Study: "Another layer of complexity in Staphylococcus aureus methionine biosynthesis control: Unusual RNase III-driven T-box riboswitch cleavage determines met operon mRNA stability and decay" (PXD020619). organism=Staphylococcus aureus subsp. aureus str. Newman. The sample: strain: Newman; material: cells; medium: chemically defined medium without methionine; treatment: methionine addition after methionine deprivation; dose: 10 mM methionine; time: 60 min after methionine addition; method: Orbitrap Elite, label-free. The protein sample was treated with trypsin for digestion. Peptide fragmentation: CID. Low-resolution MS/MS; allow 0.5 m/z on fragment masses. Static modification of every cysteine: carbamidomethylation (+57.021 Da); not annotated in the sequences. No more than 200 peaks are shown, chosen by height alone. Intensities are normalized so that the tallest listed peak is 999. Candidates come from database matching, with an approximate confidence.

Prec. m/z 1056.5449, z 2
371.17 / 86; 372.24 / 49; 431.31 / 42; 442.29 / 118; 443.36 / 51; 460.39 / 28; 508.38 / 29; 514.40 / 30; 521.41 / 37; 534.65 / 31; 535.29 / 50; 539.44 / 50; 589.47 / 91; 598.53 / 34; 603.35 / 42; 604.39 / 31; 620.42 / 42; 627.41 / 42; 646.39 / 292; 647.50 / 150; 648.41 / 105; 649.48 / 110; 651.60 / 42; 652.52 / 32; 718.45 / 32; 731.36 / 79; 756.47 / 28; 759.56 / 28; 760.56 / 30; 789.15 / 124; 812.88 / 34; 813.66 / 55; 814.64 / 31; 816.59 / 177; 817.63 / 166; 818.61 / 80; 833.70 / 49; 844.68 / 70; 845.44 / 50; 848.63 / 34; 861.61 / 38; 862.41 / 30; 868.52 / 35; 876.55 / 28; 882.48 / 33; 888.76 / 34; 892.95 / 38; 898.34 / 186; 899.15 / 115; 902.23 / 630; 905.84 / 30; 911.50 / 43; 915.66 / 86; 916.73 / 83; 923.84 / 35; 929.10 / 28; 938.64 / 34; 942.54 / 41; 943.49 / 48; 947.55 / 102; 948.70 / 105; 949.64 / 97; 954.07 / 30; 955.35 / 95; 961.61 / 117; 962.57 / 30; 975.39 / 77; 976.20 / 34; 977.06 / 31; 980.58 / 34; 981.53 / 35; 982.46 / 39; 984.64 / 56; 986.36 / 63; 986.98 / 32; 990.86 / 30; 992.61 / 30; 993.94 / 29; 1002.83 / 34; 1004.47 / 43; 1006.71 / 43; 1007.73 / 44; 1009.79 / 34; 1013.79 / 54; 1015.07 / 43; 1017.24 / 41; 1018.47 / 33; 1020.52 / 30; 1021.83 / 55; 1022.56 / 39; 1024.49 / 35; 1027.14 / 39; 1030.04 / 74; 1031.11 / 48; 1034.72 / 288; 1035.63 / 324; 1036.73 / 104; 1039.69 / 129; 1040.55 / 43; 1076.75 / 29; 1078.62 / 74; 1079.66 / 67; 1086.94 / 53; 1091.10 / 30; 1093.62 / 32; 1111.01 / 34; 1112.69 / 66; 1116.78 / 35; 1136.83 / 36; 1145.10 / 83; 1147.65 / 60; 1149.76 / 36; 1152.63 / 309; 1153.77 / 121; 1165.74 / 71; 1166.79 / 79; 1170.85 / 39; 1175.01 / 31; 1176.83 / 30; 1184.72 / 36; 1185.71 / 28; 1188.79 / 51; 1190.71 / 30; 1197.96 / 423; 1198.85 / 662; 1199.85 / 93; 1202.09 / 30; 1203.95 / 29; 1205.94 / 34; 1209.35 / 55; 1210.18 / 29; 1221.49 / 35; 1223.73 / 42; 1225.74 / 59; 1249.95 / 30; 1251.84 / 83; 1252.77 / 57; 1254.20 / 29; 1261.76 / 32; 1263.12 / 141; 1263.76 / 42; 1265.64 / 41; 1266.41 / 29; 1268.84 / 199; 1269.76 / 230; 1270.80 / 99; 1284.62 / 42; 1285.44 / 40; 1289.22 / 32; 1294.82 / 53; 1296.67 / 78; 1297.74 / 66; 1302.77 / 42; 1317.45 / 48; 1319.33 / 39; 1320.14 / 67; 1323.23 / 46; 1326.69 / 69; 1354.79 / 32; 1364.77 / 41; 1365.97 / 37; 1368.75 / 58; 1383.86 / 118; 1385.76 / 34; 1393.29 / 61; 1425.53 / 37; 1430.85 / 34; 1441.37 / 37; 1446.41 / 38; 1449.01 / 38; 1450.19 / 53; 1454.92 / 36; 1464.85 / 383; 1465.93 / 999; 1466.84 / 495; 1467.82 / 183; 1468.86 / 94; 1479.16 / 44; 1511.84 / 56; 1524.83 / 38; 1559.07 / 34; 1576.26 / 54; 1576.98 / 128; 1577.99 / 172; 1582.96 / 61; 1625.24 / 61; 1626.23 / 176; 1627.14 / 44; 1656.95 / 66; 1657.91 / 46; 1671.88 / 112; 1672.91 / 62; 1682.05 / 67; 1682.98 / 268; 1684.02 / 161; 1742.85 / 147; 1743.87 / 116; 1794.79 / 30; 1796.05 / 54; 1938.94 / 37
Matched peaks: 371.17 [y3 +PVR], 442.29 [y4 +A], 589.47 [y5 +F], 646.39 [y6 +G], 759.56 [y7 +I], 816.59 [y8 +G], 947.55 [y9 +M], 1034.72 [y10 +S], 1197.96 [y11 +Y], 1268.84 [y12 +A], 1464.85 [y14 +PV], 898.34 [y17²⁺ +IGC], 431.31 [b4], 844.68 [b8], 915.66 [b9 +A], 1078.62 [b10 +Y], 1165.74 [b11 +S], 1296.67 [b12 +M], 1147.65 [b11-H2O], 460.39 [a5], 620.42 [a6], 647.50 [y6 M+1], 1297.74 [b12 M+1]
Call: GFIIGCPVAYSMGIGFAPVR (0.99)
PTMs: only the fixed ones; Chemical formula: C98H150N24O24S2; Bonds covered: 13 of 19; Source protein: Adenine phosphoribosyltransferase (apt, A6QHH7); Protein's organism: Staphylococcus aureus